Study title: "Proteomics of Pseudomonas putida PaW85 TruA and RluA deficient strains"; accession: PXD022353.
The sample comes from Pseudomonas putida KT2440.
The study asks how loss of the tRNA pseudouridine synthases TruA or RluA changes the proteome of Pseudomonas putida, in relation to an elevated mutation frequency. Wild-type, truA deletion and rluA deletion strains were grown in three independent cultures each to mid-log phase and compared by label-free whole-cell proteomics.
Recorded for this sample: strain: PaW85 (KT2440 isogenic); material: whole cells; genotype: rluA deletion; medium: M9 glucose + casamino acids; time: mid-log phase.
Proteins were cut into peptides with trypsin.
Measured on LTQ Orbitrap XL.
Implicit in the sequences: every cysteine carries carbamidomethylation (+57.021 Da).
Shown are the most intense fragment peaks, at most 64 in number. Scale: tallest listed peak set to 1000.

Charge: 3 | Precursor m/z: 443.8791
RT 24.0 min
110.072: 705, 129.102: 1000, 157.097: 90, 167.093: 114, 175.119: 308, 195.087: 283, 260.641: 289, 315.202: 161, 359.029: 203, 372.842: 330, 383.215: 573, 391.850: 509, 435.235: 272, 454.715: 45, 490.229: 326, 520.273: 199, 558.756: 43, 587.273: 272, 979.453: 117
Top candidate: GVGHACEVHHAR
Posterior probability: 0.99
Mods: only the fixed ones | Chemical formula: C54H84N22O16S | Monoisotopic mass: 1328.6156 Da | Share of listed intensity explained: 89% | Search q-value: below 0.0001 | Source protein: L-serine ammonia-lyase (PP_2930, Q88IR9) | Position in protein: 40-51 | Measured neutral mass: 1328.615 Da | Order not fixed by the main ion series: G1-V2, C6-V8, H10-A11
Fragment assignments: 175.119 y1, 383.215 y3, 520.273 y4, 260.641 y4²⁺, 454.715 y7²⁺, 979.453 y8, 490.229 y8²⁺, 558.756 y9²⁺, 372.842 y9³⁺, 587.273 y10²⁺, 391.850 y10³⁺, 157.097 b2, 129.102 a2, 167.093 internal-GH-CO, 195.087 internal-GH, 110.072 imm H